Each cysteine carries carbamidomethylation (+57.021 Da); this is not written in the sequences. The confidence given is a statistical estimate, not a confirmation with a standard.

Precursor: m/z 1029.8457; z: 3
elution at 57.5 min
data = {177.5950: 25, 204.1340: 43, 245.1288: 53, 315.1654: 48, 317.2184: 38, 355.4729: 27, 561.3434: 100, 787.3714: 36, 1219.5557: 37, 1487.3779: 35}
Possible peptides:
* ISNIGVDCLGYGSNDMKELFVVDPFIGK	0.60
Neutral mass: 3086.515 Da
Fragment ions: 204.1340 y2+ | 317.2184 y3+ | 561.3434 y5+ | 315.1654 b3+ | 245.1288 internal-PF

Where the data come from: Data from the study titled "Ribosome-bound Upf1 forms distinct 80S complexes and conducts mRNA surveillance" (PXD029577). Sample source (organism): Saccharomyces cerevisiae. Sample conditions: method: Orbitrap Fusion Lumos, C-terminal FLAG tag dataset. Digestion protease: trypsin.